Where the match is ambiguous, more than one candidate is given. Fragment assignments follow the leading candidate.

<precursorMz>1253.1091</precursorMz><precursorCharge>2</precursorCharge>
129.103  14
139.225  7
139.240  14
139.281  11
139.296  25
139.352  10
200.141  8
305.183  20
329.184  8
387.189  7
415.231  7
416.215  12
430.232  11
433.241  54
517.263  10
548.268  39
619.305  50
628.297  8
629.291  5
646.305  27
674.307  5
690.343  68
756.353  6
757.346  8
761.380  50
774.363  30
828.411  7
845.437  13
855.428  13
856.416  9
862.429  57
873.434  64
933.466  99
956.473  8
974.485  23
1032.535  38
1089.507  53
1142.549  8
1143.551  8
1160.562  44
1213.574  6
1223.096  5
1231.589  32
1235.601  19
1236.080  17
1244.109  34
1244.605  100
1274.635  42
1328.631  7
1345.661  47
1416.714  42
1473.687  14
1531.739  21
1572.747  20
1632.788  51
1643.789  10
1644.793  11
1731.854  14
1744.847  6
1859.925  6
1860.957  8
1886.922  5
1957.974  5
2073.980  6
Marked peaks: 305.183 (y3), 433.241 (y4), 548.268 (y5), 619.305 (y6), 690.343 (y7), 761.380 (y8), 862.429 (y9), 933.466 (y10), 1032.535 (y11), 1274.635 (y13), 1345.661 (y14), 1416.714 (y15), 1531.739 (y16), 1632.788 (y17), 1731.854 (y18), 1859.925 (y19), 200.141 (b2), 329.184 (b3), 430.232 (b4), 517.263 (b5), 646.305 (b6), 774.363 (b7), 873.434 (b8), 974.485 (b9), 1089.507 (b10), 1231.589 (b12), 1473.687 (b14), 1572.747 (b15), 1643.789 (b16), 1744.847 (b17), 1886.922 (b19), 129.103 (y1-H2O), 415.231 (y4-H2O), 416.215 (y4-NH3), 628.297 (b6-H2O), 756.353 (b7-H2O), 757.346 (b7-NH3), 855.428 (b8-H2O), 856.416 (b8-NH3), 956.473 (b9-H2O), 1213.574 (b12-H2O), 845.437 (a8), 1244.109 (precursor-H2O^2), 1244.605 (precursor-NH3^2), 387.189 (internal VTDA), 1644.793 (b16 M+1)
Suggested sequence: AKETSEQVTDAANQVATAAADQSAK (99%)
Formula: C101H169N31O43; Calculated mass: 2504.1991 Da; Protein: Methyl-accepting chemotaxis protein (MMP0413, Q6M058); Position in protein: 448-472; Protein's organism: Methanococcus maripaludis

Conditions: Organisms in this study: Nitratidesulfovibrio vulgaris str. Hildenborough and Methanococcus maripaludis S2. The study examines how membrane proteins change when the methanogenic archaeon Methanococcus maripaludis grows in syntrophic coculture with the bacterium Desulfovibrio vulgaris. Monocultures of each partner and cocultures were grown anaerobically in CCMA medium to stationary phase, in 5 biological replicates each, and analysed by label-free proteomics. Experimental condition: treatment: monoculture; material: whole cells; medium: CCMA medium, anaerobic, 37 °C; time: stationary phase. Enzyme used for proteolysis: trypsin. Fragmentation: HCD; instrument: Orbitrap Exploris 480.